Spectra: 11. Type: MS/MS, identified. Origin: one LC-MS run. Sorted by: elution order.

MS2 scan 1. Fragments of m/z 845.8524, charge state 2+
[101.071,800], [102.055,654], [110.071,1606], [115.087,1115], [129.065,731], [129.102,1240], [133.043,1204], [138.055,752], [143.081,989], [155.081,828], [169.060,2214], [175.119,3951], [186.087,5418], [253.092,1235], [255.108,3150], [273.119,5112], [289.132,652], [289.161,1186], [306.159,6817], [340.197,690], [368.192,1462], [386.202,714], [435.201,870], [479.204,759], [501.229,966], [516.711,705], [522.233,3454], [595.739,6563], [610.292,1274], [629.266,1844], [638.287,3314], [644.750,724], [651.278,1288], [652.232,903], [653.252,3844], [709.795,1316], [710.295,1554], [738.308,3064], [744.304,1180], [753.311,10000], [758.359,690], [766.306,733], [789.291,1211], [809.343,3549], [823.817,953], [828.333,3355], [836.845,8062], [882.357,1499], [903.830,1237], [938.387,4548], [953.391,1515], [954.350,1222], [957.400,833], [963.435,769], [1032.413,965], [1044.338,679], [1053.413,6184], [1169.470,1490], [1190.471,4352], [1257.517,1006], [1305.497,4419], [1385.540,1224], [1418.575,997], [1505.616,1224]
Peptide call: GQSLDHDEASESEMR
Probability correct: 0.99
Other candidates: none in contention
Matched intensity: 80%; Bond coverage: 13 of 14; From protein: Smoothelin-like protein 2 (SMTNL2, Q2TAL5)
Annotated peaks:
y1	175.119
y2	306.159
y3	435.201
y4	522.233
y5	651.278
y6	738.308
y7	809.343
y8	938.387
y9	1053.413
y10	1190.471
y10^2	595.739
y11	1305.497
y11^2	653.252
y12	1418.575
y12^2	709.795
y13	1505.616
b2	186.087
b3	273.119
b4	386.202
b5	501.229
b6	638.287
b7	753.311
b8	882.357
b9	953.391
b11	1169.470
b13	1385.540
y2-NH3	289.132
y13-H2O^2	744.304
b2-NH3	169.060
b3-H2O	255.108
b4-H2O	368.192
a6	610.292
prec-H2O^2	836.845
internal DH	253.092
Imm-Q	101.071
Imm-E	102.055
Imm-H	110.071
y12^2 13C	710.295

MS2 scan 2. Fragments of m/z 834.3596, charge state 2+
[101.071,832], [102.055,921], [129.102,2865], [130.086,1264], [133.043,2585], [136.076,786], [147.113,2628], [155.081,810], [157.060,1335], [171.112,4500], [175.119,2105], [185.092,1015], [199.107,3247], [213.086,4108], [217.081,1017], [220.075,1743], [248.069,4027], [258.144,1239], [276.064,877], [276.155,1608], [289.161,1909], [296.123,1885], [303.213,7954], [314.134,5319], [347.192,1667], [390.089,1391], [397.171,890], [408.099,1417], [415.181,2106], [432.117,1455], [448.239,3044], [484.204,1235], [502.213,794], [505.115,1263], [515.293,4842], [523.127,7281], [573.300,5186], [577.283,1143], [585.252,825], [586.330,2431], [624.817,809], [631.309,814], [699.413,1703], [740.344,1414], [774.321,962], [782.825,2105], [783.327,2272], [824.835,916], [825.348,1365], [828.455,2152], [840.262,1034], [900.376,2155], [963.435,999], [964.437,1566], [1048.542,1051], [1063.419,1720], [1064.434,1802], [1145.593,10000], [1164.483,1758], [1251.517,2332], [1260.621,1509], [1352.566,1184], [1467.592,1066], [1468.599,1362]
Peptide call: C(+57.02)SC(+57.02)DPGYELAPDKR
Probability correct: 0.99
Other candidates: none in contention
Matched intensity: 51%; Bond coverage: 10 of 13; From protein: Bone morphogenetic protein 1 (BMP1, P13497)
Annotated peaks:
y1	175.119
y2	303.213
y4	515.293
y5	586.330
y6	699.413
y7	828.455
y9	1048.542
y10	1145.593
y10^2	573.300
y11	1260.621
b2	248.069
b3	408.099
b4	523.127
b7	840.262
b3-H2O	390.089
b4-H2O	505.115
a1	133.043
a2	220.075
prec-H2O^2	825.348
internal PG	155.081
internal DP-CO	185.092
internal DP	213.086
internal C(+57.02)D	276.064
internal PGYELA	631.309
Imm-E	102.055
Imm-Y	136.076

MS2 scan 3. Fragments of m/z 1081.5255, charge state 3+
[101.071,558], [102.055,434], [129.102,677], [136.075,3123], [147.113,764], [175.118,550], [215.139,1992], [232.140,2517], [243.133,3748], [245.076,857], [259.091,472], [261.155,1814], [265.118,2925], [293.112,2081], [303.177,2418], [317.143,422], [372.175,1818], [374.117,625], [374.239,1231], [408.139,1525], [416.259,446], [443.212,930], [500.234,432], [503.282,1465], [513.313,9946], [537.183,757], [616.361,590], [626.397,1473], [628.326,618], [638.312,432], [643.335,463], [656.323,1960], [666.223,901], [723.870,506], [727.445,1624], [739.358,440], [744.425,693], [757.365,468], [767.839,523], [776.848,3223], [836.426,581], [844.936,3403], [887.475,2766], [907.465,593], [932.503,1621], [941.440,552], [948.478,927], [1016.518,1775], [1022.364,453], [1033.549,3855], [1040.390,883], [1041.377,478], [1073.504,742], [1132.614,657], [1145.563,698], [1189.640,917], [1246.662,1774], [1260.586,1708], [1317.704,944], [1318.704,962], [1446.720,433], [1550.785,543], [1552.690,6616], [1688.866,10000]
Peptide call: IC(+57.02)LDIRLETC(+57.02)FLRYEDEEC(+57.02)TLPIAGR
Probability correct: 0.90
Other candidates: none in contention
Matched intensity: 42%; Bond coverage: 12 of 25; From protein: Fibrillin-1 (FBN1, P35555)
Annotated peaks:
y1	175.118
y2	232.140
y3	303.177
y4	416.259
y5	513.313
y6	626.397
y7	727.445
y8	887.475
y9	1016.518
y10	1145.563
y11	1260.586
y13	1552.690
y13^2	776.848
y13-H2O^2	767.839
internal EDE	374.117
internal YED	408.139
internal YEDE	537.183
Imm-E	102.055
Imm-Y	136.075

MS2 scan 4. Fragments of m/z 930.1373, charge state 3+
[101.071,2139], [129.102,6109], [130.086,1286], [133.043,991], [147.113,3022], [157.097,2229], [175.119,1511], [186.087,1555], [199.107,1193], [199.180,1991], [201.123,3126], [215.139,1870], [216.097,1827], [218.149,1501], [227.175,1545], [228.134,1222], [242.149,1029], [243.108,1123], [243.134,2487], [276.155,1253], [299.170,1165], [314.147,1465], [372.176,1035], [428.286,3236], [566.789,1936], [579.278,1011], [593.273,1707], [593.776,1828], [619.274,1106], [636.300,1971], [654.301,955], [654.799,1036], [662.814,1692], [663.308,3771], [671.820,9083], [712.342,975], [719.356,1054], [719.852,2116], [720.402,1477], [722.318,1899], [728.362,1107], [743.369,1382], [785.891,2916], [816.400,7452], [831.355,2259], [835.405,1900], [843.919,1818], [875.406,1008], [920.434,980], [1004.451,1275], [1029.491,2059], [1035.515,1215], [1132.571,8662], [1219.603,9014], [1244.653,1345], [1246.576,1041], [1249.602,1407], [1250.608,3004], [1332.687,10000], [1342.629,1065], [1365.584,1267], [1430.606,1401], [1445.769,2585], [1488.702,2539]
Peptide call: GVSQKENTGQQNAIISPTVLETSEEK picked at isotope +1
Probability correct: 0.90
Other candidates: none in contention
Matched intensity: 68%; Bond coverage: 15 of 25; From protein: Microtubule-actin cross-linking factor 1, isoforms 1/2/3/4/5 (MACF1, Q9UPN3)
Annotated peaks:
y1	147.113
y2	276.155
y5	593.273
y6	722.318
y7	835.405
y9	1035.515
y10	1132.571
y10^2	566.789
y11	1219.603
y12	1332.687
y13	1445.769
b2	157.097
b7	743.369
b10	1029.491
b11^2	579.278
b12^2	636.300
b13	1342.629
b13^2	671.820
b14^2	728.362
y1-NH3	130.086
b13-H2O^2	662.814
b13-NH3^2	663.308
b14-H2O^2	719.356
b14-NH3^2	719.852
a2	129.102
internal GQ	186.087
internal PT	199.107
internal II-CO	199.180
internal IS	201.123
internal LE-CO	215.139
internal SQ	216.097
internal II	227.175
internal QN	243.108
internal LE	243.134
internal NAI	299.170
internal GQQ	314.147
Imm-Q	101.071

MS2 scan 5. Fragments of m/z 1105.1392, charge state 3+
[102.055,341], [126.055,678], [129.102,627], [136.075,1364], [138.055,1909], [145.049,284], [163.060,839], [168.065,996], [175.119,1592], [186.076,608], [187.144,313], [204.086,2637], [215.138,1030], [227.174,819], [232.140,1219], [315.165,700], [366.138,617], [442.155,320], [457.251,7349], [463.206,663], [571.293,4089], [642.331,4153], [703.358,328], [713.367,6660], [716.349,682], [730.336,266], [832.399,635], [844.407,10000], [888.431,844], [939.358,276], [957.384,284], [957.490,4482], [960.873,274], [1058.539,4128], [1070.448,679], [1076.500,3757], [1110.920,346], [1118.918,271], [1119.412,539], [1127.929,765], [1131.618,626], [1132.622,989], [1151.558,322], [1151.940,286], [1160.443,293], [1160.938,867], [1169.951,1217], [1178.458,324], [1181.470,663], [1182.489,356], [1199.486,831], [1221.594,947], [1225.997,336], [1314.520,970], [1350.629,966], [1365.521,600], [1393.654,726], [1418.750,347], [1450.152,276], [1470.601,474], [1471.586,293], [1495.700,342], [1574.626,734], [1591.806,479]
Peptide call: EGDGTC(+57.02)SLHIESTTSDDDGNYTIMAANPQGR picked at isotope +1
Probability correct: 0.90
Other candidates: none in contention
Matched intensity: 65%; Bond coverage: 13 of 30; From protein: Myopalladin (MYPN, Q86TC9)
Annotated peaks:
y1	175.119
y2	232.140
y4	457.251
y5	571.293
y6	642.331
y7	713.367
y8	844.407
y9	957.490
y10	1058.539
y11	1221.594
b10	1070.448
b11	1199.486
b18^2	960.873
b21^2	1127.929
b22^2	1178.458
b5-H2O	442.155
b9-H2O	939.358
b14-H2O	1470.601
b21-NH3^2	1119.412
b22-NH3^2	1169.951
b23-H2O^2	1225.997
a1	102.055
internal TI-CO	187.144
internal TI	215.138
Imm-Y	136.075

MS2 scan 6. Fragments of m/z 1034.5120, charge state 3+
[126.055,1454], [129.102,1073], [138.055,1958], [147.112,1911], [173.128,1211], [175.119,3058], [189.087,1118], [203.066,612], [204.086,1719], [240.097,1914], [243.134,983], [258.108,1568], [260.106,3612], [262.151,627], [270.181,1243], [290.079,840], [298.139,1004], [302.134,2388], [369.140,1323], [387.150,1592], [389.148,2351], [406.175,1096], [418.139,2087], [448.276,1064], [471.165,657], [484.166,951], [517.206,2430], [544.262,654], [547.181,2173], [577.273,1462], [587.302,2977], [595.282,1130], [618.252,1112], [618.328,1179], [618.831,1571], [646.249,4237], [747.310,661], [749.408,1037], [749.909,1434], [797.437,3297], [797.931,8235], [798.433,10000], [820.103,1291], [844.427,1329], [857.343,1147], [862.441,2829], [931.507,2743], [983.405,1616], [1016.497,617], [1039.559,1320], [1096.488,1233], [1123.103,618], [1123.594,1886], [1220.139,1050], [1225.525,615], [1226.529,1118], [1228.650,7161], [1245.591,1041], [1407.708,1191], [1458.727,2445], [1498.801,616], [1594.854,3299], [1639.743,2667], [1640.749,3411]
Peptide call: VC(+57.02)EQEPGGPAGSAPGLPPPQHGAIPLPDEVK
Probability correct: 0.90
Other candidates: none in contention
Matched intensity: 54%; Bond coverage: 11 of 30; From protein: Zinc finger and SCAN domain-containing protein 25 (ZSCAN25, Q6NSZ9)
Annotated peaks:
y1	147.112
y5	587.302
y7	797.437
y14^2	749.408
y15	1594.854
y15^2	797.931
y18^2	931.507
y23^2	1123.103
y26^2	1228.650
b2	260.106
b3	389.148
b4	517.206
b5	646.249
b8	857.343
y1-H2O	129.102
y26-NH3^2	1220.139
a5	618.252
internal EQE-H2O	369.140
internal EQE	387.150
internal C(+57.02)EQ	418.139
internal C(+57.02)EQE	547.181
y14^2 13C	749.909
y15^2 13C	798.433

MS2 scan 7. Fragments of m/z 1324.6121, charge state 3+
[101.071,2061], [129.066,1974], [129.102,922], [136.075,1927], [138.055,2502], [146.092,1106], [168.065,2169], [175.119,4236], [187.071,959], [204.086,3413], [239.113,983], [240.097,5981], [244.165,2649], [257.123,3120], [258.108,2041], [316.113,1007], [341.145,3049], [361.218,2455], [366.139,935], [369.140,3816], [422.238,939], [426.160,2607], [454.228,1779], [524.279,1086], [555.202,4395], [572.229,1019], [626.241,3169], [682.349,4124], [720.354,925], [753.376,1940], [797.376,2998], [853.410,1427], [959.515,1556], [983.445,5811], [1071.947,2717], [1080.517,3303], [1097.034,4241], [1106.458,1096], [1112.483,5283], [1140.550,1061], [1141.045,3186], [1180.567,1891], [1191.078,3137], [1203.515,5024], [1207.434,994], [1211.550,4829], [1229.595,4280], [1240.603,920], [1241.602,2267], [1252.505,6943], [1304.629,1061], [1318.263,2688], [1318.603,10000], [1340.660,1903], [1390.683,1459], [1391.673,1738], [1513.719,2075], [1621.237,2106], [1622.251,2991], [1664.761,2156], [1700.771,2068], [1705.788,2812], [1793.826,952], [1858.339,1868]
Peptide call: QQEGEASSQDMTAQVTSPSGKVEAAEIVEGEDSAYSVR picked at isotope +1
Probability correct: 0.90
Other candidates: none in contention
Matched intensity: 57%; Bond coverage: 18 of 37; From protein: Filamin-C (FLNC, Q14315)
Annotated peaks:
y1	175.119
y3	361.218
y4	524.279
y6	682.349
y7	797.376
y9	983.445
y10	1112.483
y11	1211.550
y21^2	1097.034
y22^2	1140.550
y23^2	1191.078
y24^2	1240.603
y25^2	1304.629
y27^2	1390.683
y29^2	1513.719
y32^2	1664.761
b2	257.123
b5	572.229
b2-H2O	239.113
b2-NH3	240.097
b3-NH3	369.140
b4-NH3	426.160
b5-NH3	555.202
b6-NH3	626.241
a1	101.071
prec-H2O^3	1318.263
prec-NH3^3	1318.603
internal EG	187.071
internal QE	258.108
internal EGE	316.113
Imm-Y	136.075
y22^2 13C	1141.045

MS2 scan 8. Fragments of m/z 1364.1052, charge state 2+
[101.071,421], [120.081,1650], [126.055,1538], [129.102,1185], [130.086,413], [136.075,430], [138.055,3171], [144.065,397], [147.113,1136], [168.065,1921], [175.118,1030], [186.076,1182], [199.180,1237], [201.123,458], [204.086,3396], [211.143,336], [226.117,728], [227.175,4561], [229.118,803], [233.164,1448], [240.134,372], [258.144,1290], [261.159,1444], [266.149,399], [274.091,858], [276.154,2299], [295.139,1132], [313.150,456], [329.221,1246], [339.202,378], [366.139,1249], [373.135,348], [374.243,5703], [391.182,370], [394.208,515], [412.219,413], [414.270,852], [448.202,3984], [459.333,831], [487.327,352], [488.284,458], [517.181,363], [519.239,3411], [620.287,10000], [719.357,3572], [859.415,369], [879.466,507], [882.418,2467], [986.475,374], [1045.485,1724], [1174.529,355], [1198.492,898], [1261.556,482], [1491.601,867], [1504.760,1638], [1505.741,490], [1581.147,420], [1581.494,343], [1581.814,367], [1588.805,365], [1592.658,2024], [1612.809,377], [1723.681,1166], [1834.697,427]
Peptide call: ILFINNC(+57.02)QMTDDSEYYVTAGDEK picked at isotope +1
Probability correct: 0.85
Other candidates: none in contention
Matched intensity: 65%; Bond coverage: 16 of 22; From protein: Myosin-binding protein C, slow-type (MYBPC1, Q00872)
Annotated peaks:
y1	147.113
y2	276.154
y3	391.182
y4	448.202
y5	519.239
y6	620.287
y7	719.357
y8	882.418
y9	1045.485
y10	1174.529
y11	1261.556
y13	1491.601
y14	1592.658
b2	227.175
b3	374.243
b4	487.327
y1-H2O	129.102
y1-NH3	130.086
y2-H2O	258.144
b8-NH3	986.475
a2	199.180
a4	459.333
internal VT	201.123
internal LF-CO	233.164
internal LF	261.159
internal AGDE	373.135
internal LFIN	488.284
internal NNC(+57.02)Q	517.181
Imm-Q	101.071
Imm-F	120.081
Imm-Y	136.075

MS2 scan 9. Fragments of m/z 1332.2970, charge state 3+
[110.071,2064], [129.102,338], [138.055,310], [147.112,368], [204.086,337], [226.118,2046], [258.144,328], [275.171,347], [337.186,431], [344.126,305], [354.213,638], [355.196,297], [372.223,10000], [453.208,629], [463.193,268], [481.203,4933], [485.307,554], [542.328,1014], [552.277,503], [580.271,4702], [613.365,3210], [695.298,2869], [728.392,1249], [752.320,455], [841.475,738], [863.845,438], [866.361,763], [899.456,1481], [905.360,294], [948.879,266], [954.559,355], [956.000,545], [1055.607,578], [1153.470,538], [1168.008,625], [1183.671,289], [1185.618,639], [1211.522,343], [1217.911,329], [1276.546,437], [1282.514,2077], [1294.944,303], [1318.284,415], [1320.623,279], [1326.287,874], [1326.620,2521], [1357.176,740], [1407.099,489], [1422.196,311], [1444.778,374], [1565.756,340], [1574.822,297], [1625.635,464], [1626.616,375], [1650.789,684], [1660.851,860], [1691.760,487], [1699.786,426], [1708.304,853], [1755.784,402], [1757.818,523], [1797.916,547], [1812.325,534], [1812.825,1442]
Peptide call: (+43.01)-ATEHVNGNGTEEPMDTTSAVIHSENFQTLLDAGLPQK
Probability correct: 0.99
Other candidates: none in contention
Matched intensity: 65%; Bond coverage: 20 of 36; From protein: Heterogeneous nuclear ribonucleoprotein Q (SYNCRIP, O60506)
Annotated peaks:
y1	147.112
y2	275.171
y3	372.223
y4	485.307
y5	542.328
y6	613.365
y7	728.392
y8	841.475
y9	954.559
y10	1055.607
y11	1183.671
y13	1444.778
y15	1660.851
y16	1797.916
y16^2	899.456
y17^2	956.000
y22^2	1185.618
y25^2	1357.176
y31^2	1650.789
b12	1282.514
b15	1625.635
b16^2	863.845
b22^2	1168.008
b23^2	1211.522
b31^2	1691.760
b33^2	1755.784
b34^2	1812.325
y1-H2O	129.102
y2-NH3	258.144
y3-H2O	354.213
y3-NH3	355.196
b17-H2O^2	905.360
b18-H2O^2	948.879
prec-H2O^3	1326.287
prec-NH3^3	1326.620
internal PQ	226.118
internal PMD	344.126
Imm-H	110.071
b34^2 13C	1812.825

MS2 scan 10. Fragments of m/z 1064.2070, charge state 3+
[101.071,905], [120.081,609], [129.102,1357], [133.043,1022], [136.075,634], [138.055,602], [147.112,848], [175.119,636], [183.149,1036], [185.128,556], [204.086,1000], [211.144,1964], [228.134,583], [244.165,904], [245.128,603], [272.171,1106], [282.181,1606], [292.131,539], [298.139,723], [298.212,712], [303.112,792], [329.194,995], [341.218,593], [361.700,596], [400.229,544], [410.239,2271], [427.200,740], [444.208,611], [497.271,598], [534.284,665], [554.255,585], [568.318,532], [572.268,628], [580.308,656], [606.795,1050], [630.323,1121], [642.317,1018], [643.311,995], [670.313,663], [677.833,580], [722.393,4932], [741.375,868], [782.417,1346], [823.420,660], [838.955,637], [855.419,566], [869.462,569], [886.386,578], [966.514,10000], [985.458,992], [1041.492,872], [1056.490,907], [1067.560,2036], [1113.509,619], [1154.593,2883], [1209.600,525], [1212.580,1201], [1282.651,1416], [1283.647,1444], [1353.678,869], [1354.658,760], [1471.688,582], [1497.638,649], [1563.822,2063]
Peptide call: ESVQGAAQDVAGVAAC(+57.02)LPLAQSTPFPGPAAGPR
Probability correct: 0.99
Other candidates: none in contention
Matched intensity: 74%; Bond coverage: 22 of 32; From protein: DENN domain-containing protein 2B (DENND2B, P78524)
Annotated peaks:
y1	175.119
y2	272.171
y3	329.194
y4	400.229
y6	568.318
y8	722.393
y8^2	361.700
y9	869.462
y10	966.514
y11	1067.560
y11^2	534.284
y12	1154.593
y13	1282.651
y14	1353.678
y16	1563.822
y16^2	782.417
y17^2	838.955
b4	444.208
b6	572.268
b9	886.386
b10	985.458
b11	1056.490
b12	1113.509
b13	1212.580
b15	1354.658
b3-H2O	298.139
b6-H2O	554.255
internal LP-CO	183.149
internal LA	185.128
internal LP	211.144
internal VQ	228.134
internal PF	245.128
internal PLA	282.181
internal AAC(+57.02)	303.112
internal PLAQ	410.239
internal PLAQS	497.271
Imm-Q	101.071
Imm-F	120.081
Imm-C(cam)	133.043
y13 13C	1283.647

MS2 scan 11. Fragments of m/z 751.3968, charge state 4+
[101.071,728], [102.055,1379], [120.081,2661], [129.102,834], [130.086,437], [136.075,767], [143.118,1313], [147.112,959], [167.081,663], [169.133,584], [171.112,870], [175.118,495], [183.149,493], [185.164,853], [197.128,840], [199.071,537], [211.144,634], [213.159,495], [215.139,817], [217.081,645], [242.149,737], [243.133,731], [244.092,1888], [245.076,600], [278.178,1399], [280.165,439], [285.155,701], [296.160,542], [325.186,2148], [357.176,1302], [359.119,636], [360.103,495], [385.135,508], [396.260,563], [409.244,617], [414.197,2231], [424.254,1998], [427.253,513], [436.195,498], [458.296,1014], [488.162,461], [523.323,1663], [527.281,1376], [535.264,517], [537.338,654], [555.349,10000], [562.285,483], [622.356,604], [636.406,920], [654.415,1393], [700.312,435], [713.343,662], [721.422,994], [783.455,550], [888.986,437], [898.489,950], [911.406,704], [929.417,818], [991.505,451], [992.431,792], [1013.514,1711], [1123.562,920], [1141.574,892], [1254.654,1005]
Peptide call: AVNEIGESEPSLPLNVVIQDDEVPPTIK
Probability correct: 0.99
Other candidates: none in contention
Matched intensity: 84%; Bond coverage: 16 of 27; From protein: Titin (TTN, Q8WZ42)
Annotated peaks:
y1	147.112
y4	458.296
y5	555.349
y5^2	278.178
y6	654.415
y7	783.455
y8	898.489
y9	1013.514
y10	1141.574
y11	1254.654
y16^2	888.986
b2	171.112
b3	285.155
b4	414.197
b5	527.281
b7	713.343
b9	929.417
y1-H2O	129.102
y1-NH3	130.086
y5-H2O	537.338
y6-H2O	636.406
y10-H2O	1123.562
y10-H2O^2	562.285
b9-H2O	911.406
a2	143.118
internal VP-CO	169.133
internal LP-CO	183.149
internal VI-CO	185.164
internal VP	197.128
internal ES-H2O	199.071
internal LP	211.144
internal VI	213.159
internal TI	215.139
internal ES	217.081
internal IQ	242.149
internal EI	243.133
internal NE	244.092
internal DE	245.076
internal PPT	296.160
internal PLN	325.186
internal NEI	357.176
internal QDD	359.119
internal DDE	360.103
internal PPTI	409.244
internal PLNV	424.254
internal QDDE	488.162
internal PLNVV	523.323
internal PSLPLN	622.356
Imm-Q	101.071
Imm-E	102.055

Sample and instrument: The sample was sourced from Homo sapiens. Recorded for this sample: method: strong cation exchange fractionation; extract: strong cation exchange peptide fraction; fraction: SCX fraction 3. Digestion protease: trypsin. Acquired with HCD fragmentation.